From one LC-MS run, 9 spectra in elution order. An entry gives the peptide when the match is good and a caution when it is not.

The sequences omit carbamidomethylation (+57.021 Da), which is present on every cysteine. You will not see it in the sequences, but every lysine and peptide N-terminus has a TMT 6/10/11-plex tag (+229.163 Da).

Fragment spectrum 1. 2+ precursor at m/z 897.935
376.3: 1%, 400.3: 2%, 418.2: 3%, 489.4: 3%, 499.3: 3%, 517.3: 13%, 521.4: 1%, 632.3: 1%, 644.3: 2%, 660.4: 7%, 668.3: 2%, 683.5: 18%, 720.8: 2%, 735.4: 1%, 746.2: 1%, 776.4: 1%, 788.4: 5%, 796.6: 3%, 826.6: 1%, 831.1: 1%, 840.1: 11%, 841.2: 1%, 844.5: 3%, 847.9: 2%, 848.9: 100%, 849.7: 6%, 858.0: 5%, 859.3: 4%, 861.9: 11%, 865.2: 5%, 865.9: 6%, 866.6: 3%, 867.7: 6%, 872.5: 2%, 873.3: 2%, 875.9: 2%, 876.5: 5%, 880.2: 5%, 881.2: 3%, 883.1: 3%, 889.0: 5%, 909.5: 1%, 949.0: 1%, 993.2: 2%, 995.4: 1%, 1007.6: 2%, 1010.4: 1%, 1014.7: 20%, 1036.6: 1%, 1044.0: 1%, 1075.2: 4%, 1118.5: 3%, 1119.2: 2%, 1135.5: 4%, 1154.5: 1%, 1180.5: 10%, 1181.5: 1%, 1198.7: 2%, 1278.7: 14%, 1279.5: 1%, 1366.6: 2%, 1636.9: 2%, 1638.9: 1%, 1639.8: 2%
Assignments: 489.4 = a3 | 499.3 = b3-H2O | 517.3 = b3 | 660.4 = y5 | 683.5 = b5-H3PO4 | 788.4 = y6 | 848.9 = parent-H3PO4^2 | 889.0 = parent-H2O^2 | 909.5 = b7-H3PO4 | 1007.6 = b7 | 1014.7 = y8 | 1118.5 = b8-NH3 | 1135.5 = b8 | 1180.5 = y10-H3PO4 | 1181.5 = y10-H3PO4+i | 1278.7 = y10 | 1366.6 = y12-H3PO4
Candidate peptides: {"TSVPS[Phospho]PEQPQPYR": 0.99}

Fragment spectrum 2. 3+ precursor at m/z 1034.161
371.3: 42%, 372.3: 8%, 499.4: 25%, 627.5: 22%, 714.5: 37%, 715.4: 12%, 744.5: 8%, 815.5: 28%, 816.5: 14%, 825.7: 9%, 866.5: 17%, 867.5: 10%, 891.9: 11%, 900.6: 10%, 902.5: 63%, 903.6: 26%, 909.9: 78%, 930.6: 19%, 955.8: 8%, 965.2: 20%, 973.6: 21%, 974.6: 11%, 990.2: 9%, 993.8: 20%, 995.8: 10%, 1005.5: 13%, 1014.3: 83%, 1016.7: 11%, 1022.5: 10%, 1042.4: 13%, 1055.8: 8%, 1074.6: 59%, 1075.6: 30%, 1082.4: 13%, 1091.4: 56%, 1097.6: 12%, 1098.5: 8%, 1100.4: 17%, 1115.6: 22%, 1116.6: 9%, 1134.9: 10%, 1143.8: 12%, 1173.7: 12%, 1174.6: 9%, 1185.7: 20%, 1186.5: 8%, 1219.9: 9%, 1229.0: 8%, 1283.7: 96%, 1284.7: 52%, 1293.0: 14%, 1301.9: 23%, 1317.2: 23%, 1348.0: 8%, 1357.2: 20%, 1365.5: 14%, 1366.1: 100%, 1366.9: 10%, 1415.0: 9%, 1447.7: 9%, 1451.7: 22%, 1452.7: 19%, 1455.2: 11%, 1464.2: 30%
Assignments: 371.3 = y3 | 372.3 = y3+i | 499.4 = y4 | 627.5 = y5 | 714.5 = y6 | 715.4 = y6+i | 815.5 = y7 | 825.7 = y16^2 | 900.6 = b16^2 or y18-H2O^2 | 902.5 = y8 | 903.6 = y8+i | 909.9 = y18^2 | 930.6 = b7-H2O | 973.6 = y9 | 974.6 = y9+i | 993.8 = y20^2 | 1014.3 = b18^2 | 1055.8 = b19-H2O^2 | 1074.6 = y10 | 1075.6 = y10+i | 1091.4 = b20-H2O^2 | 1097.6 = b8-H2O | 1100.4 = b20^2 | 1115.6 = b8 | 1116.6 = b8+i | 1134.9 = y22^2 or b21-H2O^2 | 1143.8 = b21^2 | 1173.7 = y11 | 1174.6 = y11+i | 1185.7 = b10-H3PO4 | 1186.5 = b10-H3PO4+i | 1283.7 = b10 | 1284.7 = b10+i | 1301.9 = b24^2 or y12 | 1365.5 = b26-H3PO4^2 or b25^2 | 1415.0 = b27-H3PO4^2 | 1451.7 = b12 | 1452.7 = b12+i | 1464.2 = b27^2
Candidate peptides: {"QLSTSSDS[Phospho]PAPASSSSQVTASTSQQPVR": 0.40, "QLSTS[Phospho]SDSPAPASSSSQVTASTSQQPVR": 0.15, "QLS[Phospho]TSSDSPAPASSSSQVTASTSQQPVR": 0.15, "QLSTSS[Phospho]DSPAPASSSSQVTASTSQQPVR": 0.15}

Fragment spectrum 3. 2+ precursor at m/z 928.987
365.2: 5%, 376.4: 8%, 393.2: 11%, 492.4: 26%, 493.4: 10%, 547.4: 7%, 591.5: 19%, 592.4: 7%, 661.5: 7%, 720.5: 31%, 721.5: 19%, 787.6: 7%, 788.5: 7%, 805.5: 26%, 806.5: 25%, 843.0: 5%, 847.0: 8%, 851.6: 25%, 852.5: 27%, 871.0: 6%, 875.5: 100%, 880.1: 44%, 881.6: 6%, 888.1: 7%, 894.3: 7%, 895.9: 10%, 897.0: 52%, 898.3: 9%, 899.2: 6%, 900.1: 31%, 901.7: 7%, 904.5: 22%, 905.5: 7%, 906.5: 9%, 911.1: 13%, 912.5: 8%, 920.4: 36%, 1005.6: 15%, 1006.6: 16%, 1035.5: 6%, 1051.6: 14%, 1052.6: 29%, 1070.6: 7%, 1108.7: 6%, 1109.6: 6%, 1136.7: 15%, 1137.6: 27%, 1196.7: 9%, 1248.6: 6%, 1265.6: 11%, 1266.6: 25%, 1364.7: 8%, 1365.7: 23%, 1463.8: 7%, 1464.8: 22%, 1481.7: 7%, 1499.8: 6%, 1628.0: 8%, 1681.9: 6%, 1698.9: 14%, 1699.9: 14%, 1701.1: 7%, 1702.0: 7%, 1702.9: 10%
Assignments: 365.2 = a1 | 376.4 = y1 | 393.2 = b1 | 492.4 = b2 | 493.4 = b2+i | 547.4 = y3 | 591.5 = b3 | 592.4 = b3+i | 661.5 = y4 | 720.5 = b4 | 787.6 = y6-H2O | 805.5 = y6 | 851.6 = b5 | 904.5 = b6-H2O | 905.5 = b6-H2O+i | 920.4 = parent-NH3^2 | 1005.6 = y8 | 1051.6 = b7 | 1108.7 = b8 | 1136.7 = y9 | 1248.6 = y10-NH3 | 1265.6 = y10 | 1364.7 = y11
Candidate peptides: {"YVVEMAEGSNGNK via the M+1 peak": 0.99}

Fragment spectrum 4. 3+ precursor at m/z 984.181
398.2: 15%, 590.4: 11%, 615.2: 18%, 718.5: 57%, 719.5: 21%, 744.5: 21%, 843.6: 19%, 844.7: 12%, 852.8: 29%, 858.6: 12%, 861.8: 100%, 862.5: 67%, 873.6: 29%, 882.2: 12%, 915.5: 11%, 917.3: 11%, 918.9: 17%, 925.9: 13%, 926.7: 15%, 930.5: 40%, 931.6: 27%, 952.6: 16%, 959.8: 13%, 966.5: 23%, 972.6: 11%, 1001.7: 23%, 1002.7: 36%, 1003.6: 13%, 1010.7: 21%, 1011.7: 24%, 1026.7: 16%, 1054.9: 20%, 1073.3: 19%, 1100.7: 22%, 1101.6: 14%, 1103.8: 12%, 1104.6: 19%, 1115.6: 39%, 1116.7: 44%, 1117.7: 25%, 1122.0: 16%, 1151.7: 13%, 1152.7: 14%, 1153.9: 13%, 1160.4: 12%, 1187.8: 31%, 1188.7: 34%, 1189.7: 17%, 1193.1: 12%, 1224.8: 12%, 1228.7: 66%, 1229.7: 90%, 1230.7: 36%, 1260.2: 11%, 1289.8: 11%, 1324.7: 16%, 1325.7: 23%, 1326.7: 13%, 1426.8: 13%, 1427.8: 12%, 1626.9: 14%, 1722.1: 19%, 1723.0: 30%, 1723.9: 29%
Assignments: 590.4 = b4 | 718.5 = b5 | 719.5 = b5+i | 744.5 = y6 | 843.6 = y7 | 844.7 = y7+i | 861.8 = y16^2 | 882.2 = b15^2 | 930.5 = b7 | 931.6 = b7+i | 1001.7 = y9 | 1010.7 = y19^2 | 1100.7 = y10 | 1101.6 = y10+i | 1103.8 = b20^2 | 1115.6 = b9 | 1116.7 = y21^2 | 1160.4 = b21^2 | 1187.8 = y11 | 1228.7 = b10 | 1325.7 = b11 | 1326.7 = b11+i | 1722.1 = y16
Candidate peptides: {"TGTTQPN[Deamidated]GQIPQATHSVSAVLQEAQR via the M+1 peak": 0.70}

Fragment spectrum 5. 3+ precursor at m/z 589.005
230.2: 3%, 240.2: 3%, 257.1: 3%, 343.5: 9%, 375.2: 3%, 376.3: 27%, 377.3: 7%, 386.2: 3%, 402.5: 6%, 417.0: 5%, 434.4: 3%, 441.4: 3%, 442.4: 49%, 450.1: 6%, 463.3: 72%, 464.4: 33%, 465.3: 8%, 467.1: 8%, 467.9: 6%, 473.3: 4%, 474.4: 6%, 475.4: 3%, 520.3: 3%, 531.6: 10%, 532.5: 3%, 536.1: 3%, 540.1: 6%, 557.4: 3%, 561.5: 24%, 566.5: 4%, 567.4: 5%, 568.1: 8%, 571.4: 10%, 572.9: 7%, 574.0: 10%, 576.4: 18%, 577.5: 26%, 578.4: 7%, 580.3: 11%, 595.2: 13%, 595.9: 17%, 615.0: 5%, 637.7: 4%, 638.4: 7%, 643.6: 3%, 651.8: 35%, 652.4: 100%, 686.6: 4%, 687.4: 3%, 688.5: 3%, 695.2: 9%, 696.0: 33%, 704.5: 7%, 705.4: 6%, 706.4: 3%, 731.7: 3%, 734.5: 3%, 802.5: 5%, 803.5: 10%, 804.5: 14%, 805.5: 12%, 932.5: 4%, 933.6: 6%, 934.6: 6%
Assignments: 376.3 = y1 | 377.3 = y1+i | 463.3 = y2 | 467.1 = b6^2 | 576.4 = y3 | 595.2 = b8^2 | 651.8 = b9^2 | 695.2 = b10^2 | 803.5 = b5 | 932.5 = b6
Candidate peptides: {"EITMVEQQISK via the M+1 peak": 0.85, "EITMVEQQ[Deamidated]ISK": 0.15}

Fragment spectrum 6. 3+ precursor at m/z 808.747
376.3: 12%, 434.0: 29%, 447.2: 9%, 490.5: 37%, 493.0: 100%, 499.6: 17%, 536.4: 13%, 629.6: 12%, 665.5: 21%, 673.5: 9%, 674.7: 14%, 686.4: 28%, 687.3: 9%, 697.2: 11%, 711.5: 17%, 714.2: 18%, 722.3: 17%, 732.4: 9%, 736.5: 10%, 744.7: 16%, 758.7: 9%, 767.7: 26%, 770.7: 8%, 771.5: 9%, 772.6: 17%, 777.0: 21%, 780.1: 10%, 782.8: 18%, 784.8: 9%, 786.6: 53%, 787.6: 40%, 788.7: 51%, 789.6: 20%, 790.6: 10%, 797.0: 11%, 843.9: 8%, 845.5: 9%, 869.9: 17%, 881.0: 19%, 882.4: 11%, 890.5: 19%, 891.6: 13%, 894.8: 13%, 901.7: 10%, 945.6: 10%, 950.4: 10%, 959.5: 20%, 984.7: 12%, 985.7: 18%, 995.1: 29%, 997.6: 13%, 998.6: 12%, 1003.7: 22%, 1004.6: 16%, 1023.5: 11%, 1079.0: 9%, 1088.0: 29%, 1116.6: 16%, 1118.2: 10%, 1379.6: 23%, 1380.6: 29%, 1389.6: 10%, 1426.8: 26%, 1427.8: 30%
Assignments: 490.5 = b7-H2O^2 | 499.6 = b7^2 | 629.6 = b9^2 | 665.5 = y12^2 | 686.4 = b4 | 687.3 = b4+i | 714.2 = y13^2 | 732.4 = y7 | 758.7 = b11-H2O^2 | 767.7 = b11^2 | 770.7 = y14^2 | 771.5 = y8-H2O | 882.4 = b14^2 | 890.5 = y9 | 891.6 = y9+i | 997.6 = b7 | 1003.7 = y10 or b16^2 | 1426.8 = y13
Candidate peptides: {"MTSHPTLPYYLTGAQDGSVR via the M+1 peak": 0.99}

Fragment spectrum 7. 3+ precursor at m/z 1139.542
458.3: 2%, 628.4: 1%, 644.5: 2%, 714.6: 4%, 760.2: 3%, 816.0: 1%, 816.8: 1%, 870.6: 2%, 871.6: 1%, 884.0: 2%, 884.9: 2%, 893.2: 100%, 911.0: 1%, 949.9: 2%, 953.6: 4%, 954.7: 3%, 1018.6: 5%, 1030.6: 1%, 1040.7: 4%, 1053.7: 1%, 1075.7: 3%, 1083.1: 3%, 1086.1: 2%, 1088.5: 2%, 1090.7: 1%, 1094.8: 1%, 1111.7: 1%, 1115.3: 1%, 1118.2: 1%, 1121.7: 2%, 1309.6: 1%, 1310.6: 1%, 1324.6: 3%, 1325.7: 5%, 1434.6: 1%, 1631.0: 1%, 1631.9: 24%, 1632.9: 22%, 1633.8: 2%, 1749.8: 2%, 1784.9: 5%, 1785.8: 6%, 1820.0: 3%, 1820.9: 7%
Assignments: 644.5 = b9^2 | 893.2 = y17^2 | 1631.9 = b12 | 1632.9 = b12+i | 1784.9 = y17 | 1785.8 = y17+i
Candidate peptides: {"VLGELECQECAIPPGVDENSQTNGIADDR via the M+1 peak": 0.85}

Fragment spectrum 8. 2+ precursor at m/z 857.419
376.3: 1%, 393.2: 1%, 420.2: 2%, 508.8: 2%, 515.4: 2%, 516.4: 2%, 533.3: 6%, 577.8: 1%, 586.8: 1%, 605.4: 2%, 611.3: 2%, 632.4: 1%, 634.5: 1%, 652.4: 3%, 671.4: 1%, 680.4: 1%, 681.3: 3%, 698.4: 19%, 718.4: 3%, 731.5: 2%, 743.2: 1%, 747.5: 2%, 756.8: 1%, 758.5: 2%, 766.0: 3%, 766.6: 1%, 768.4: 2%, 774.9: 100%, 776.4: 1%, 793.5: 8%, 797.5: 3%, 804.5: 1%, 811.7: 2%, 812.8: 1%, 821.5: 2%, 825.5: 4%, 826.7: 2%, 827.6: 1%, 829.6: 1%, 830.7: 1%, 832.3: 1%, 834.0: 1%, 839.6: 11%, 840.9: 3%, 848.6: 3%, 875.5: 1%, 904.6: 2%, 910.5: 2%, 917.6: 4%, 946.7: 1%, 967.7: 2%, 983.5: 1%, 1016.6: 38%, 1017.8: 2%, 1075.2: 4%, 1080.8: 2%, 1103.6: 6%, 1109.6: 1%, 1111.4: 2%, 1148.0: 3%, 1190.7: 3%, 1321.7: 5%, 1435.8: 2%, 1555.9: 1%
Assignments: 611.3 = y5 | 681.3 = y6-NH3 | 698.4 = y6 | 797.5 = y7 | 848.6 = parent-H2O^2 | 917.6 = b7 | 1016.6 = b8 | 1017.8 = b8+i | 1103.6 = b9 | 1190.7 = b10 | 1321.7 = b11 | 1435.8 = b12
Candidate peptides: {"AQSSQDAVSSMNLF": 0.99}

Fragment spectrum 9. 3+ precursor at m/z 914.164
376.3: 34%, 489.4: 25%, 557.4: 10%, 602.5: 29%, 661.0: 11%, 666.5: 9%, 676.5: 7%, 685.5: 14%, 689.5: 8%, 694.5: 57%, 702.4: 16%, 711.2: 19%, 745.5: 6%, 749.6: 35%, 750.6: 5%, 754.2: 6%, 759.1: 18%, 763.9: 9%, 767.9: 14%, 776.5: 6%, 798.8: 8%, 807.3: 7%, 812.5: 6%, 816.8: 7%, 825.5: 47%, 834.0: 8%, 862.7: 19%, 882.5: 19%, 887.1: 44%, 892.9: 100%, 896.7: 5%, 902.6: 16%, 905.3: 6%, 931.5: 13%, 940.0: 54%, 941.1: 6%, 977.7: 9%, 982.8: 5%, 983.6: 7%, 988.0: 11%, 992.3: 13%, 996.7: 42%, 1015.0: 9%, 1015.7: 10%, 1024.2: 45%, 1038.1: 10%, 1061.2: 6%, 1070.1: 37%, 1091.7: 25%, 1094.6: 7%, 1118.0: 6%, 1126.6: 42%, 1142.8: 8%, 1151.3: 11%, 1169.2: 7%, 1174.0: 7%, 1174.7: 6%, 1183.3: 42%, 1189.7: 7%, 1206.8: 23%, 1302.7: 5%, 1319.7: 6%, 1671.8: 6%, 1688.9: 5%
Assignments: 376.3 = y1 | 489.4 = y2 | 557.4 = b3 | 602.5 = y3 | 661.0 = b10^2 | 666.5 = a4 | 676.5 = b4-H2O | 694.5 = b4 | 711.2 = y10^2 | 749.6 = y4 | 759.1 = b12-H2O^2 | 767.9 = b12^2 | 825.5 = b13^2 | 862.7 = y5 | 882.5 = b14^2 | 940.0 = b15^2 | 977.7 = y6 | 996.7 = b16^2 | 1024.2 = y16^2 | 1061.2 = b17-H2O^2 | 1070.1 = b17^2 | 1091.7 = y7 | 1126.6 = b18^2 | 1183.3 = b19^2 | 1189.7 = y8-NH3 | 1206.8 = y8 | 1319.7 = y9 | 1671.8 = y13-NH3 | 1688.9 = y13
Candidate peptides: {"IITHPNFNGN[Ammonia-loss]TLDNDIM[Oxidation]LIK": 0.55, "IITHPNFN[Ammonia-loss]GNTLDNDIM[Oxidation]LIK": 0.10}

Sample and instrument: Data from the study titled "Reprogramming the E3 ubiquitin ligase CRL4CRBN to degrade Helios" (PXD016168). Sample source (organism): Homo sapiens. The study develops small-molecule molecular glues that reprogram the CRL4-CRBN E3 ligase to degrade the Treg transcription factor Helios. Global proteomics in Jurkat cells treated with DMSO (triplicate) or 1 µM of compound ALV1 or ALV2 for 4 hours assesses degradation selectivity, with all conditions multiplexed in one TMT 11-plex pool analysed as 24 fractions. Experimental condition: run type: fraction series; strain: Jurkat; material: cells; health: T-cell acute lymphoblastic leukemia cell line; time: 4 hours; tmt channels: vehicle (DMSO) x3, ALV1 1 µM, ALV2 1 µM; fraction: 16. Proteolysis: trypsin. The measurements used Orbitrap Fusion Lumos as the mass spectrometer and CID for fragmentation. Low-resolution MS/MS; allow 0.5 m/z on fragment masses.